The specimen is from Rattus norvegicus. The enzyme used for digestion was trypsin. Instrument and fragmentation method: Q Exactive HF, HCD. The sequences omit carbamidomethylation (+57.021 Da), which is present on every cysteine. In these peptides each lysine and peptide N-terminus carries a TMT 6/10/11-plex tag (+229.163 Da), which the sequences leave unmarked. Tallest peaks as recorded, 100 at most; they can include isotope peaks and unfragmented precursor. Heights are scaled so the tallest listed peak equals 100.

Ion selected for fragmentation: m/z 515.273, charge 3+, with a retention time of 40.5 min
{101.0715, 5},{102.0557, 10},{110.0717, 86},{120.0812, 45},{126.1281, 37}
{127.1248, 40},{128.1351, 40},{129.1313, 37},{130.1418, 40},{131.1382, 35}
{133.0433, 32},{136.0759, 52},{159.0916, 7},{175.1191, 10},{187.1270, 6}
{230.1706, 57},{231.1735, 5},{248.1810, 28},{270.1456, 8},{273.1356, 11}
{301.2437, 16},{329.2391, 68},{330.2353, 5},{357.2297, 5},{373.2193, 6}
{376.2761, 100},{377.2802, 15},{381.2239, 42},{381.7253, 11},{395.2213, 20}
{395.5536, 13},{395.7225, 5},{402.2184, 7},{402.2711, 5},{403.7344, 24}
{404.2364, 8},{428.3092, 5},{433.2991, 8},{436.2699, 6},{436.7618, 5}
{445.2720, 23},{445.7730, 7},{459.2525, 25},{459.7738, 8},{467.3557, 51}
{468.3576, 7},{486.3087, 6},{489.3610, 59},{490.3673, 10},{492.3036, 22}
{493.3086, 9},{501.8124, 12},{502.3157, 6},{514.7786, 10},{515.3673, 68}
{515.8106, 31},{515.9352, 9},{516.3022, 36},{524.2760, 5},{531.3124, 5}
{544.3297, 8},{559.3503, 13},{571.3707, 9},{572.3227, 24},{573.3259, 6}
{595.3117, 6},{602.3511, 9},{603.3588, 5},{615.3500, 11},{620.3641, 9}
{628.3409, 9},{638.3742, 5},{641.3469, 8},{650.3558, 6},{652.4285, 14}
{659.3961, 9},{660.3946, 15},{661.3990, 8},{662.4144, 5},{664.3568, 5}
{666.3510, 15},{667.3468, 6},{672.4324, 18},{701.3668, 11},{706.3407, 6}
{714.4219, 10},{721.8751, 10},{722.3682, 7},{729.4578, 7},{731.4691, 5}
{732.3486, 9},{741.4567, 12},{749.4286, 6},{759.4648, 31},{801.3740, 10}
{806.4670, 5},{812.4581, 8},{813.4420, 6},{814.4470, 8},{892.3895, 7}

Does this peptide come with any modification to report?
No reportable modification.

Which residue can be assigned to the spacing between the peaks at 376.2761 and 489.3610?
Gap of 113.0849 observed, consistent with residue mass 113.0841 for leucine or isoleucine (L/I).

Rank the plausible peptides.
GDGLCCYLK
P(correct): 99%

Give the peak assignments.
  376.28 y_1
  489.36 y_2
  230.17 whole tag
  136.08 imm Y
  130.14 tag reporter
  127.12 tag reporter
  128.14 tag reporter
  129.13 tag reporter
  126.13 tag reporter
  131.14 tag reporter
  133.04 imm C(cam)
  572.32 b_4
  377.28 y_1 13C
  652.43 y_3
  490.37 y_2 13C
  732.35 b_5
  812.46 y_4
  544.33 a_4
  402.22 b_2
  892.39 b_6
  573.33 b_4 13C
  231.17 whole tag 13C

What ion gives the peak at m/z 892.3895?
m/z 892.3895, ion b_6, the first 6 residues (GDGLCC), charge 1+.

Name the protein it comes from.
17S U2 SnRNP complex component HTATSF1 (Htatsf1, A6KSQ2), residues 182 to 190.